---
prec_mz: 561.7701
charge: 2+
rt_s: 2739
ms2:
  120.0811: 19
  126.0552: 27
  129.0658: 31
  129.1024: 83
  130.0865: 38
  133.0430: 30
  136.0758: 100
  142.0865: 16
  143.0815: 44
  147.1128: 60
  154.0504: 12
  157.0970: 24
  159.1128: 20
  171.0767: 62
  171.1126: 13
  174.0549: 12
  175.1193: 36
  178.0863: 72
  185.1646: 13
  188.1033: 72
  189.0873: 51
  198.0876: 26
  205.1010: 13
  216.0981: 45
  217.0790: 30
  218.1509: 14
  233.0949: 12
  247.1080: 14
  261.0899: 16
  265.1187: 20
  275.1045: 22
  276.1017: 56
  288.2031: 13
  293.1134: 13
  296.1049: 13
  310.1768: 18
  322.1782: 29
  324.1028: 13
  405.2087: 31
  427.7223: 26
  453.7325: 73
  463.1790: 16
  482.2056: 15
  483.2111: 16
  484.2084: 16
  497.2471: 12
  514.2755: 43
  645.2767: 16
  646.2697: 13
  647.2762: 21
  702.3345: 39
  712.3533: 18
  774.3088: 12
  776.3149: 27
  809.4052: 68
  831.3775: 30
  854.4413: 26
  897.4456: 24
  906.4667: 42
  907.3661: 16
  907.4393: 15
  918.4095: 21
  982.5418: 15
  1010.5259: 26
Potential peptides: {"SEPPSYDLSK": "99%"}
Formula: C49H75N11O19; Calculated mass: 1121.5241 Da; Bonds covered: 5 of 9; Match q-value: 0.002; Species: Bombyx mori; Neutral mass: 1121.526 Da; Cleavage: one end was not made by the enzyme; Order not fixed by the main ion series: S1-E2, S5-D7, L8-S9
Assigned peaks: {"129.1024": "y1-H2O", "130.0865": "y1-NH3", "136.0758": "immonium Y", "147.1128": "y1", "189.0873": "a2", "217.0790": "b2", "405.2087": "y7^2", "453.7325": "y8^2", "712.3533": "y6", "776.3149": "b7", "809.4052": "y7", "906.4667": "y8"}

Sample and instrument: The sample is from Bombyx mori. Sample details: material: whole animal; time: egg, freshly laid (white); stage: egg. Proteins were digested with trypsin. Measured on Orbitrap Exploris 480 (HCD).